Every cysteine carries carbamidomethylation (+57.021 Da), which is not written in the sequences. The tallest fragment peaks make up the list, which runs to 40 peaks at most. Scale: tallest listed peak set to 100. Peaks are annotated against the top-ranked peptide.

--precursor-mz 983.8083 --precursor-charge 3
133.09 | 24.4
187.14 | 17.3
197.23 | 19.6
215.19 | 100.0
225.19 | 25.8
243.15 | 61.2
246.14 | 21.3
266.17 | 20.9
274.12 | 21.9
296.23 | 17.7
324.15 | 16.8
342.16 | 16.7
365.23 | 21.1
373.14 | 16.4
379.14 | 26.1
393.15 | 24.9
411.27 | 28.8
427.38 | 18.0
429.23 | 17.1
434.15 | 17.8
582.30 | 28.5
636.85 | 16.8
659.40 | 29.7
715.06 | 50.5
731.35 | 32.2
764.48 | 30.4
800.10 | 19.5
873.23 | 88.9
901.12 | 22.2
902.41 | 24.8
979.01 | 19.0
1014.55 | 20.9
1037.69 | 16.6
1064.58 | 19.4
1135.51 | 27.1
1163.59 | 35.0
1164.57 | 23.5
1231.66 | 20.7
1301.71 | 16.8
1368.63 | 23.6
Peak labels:
215.19,a2+
225.19,b2-H2O+
243.15,b2+
324.15,b3-H2O+
342.16,b3+
411.27,b4-H2O+
427.38,y4-H2O+
429.23,b4+
582.30,y5+
873.23,y15++
979.01,y17++
1014.55,y9+
1135.51,b19++
Peptide: ELVSMCICPDPHQRPDIGYVHQVAK
Probability: 90%
Mods: only the fixed ones | Formula: C127H201N37O38S3 | Explained intensity: 43% | Bond coverage: 8 of 24 | Neutral mass: 2948.403 Da | Stretches of unproven order: E1-L2, M5-C8, P9-D10, P11-D16, I17-Y19, H21-K25

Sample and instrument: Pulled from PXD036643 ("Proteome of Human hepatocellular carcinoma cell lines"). Organism: Homo sapiens. Sample conditions: run type: fraction series; strain: HCCLM3; material: cultured cells; health: hepatocellular carcinoma; medium: DMEM with 10% fetal bovine serum; extract: whole-cell lysate tryptic peptides, high-pH reversed-phase fractionated; fraction: 5. Proteolytic enzyme: trypsin. Instrument = Q Exactive HF; fragmentation = HCD. Fragment tolerance: 0.5 m/z.